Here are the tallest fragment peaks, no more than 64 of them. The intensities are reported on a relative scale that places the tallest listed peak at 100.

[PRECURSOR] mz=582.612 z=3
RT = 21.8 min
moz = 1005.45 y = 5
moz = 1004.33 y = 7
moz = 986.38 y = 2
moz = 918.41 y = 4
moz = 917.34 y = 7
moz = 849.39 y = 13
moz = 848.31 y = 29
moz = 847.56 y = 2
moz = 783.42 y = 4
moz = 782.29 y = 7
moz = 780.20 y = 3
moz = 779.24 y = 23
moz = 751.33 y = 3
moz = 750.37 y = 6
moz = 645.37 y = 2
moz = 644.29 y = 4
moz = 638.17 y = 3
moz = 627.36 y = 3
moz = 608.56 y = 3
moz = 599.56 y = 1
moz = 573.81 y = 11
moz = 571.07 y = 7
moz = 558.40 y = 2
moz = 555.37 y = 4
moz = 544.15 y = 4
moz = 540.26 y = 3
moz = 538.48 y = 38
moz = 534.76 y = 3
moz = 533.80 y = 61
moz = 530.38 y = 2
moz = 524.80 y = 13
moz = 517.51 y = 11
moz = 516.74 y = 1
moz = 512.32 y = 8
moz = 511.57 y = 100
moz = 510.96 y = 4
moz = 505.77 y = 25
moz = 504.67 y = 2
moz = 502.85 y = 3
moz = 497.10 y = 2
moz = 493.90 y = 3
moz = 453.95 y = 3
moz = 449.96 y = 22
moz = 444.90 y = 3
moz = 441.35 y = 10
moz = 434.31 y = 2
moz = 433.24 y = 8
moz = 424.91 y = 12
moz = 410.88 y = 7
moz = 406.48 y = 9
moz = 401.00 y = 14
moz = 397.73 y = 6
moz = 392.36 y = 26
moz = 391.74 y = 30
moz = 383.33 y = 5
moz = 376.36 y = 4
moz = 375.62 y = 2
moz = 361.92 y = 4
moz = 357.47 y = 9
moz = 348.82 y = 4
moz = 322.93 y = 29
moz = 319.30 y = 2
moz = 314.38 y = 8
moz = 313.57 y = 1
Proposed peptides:
1. [TMT6plex]-SGPS[Phospho]PLSS[Phospho]PNGK[TMT6plex]: 0.70
2. [TMT6plex]-S[Phospho]GPSPLSS[Phospho]PNGK[TMT6plex]: 0.25
Positional isomers that this scan does not fully resolve.
Protein match: Ankyrin repeat domain-containing protein 17 (ANKRD17, O75179)
Species: Homo sapiens
Peak identities, taking the likeliest candidate: y1 (376.36), y2 (433.24), y4 (644.29), y4^2 (322.93), y5^2 (406.48), y6^2 (449.96), b6 (848.31), b6^2 (424.91), y5-H3PO4^2 (357.47), y6-H3PO4^2 (401.00), y8-H3PO4^2 (505.77), b4-H3PO4 (540.26), b6-H3PO4 (750.37), b8-H3PO4^2 (502.85), y2 M+1 (434.31), y4 M+1 (645.37), b6-H3PO4 M+1 (751.33), b6 M+1 (849.39)

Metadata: Biological source: Homo sapiens. Recorded for this sample: strain: HEK293T; material: cells; extract: phosphopeptide enrichment (Fe-NTA); fraction: 4. Enzyme: trypsin. The peptide ions were fragmented by CID; the mass spectrometer was Orbitrap Fusion Lumos. Low-resolution MS/MS; allow 0.5 m/z on fragment masses.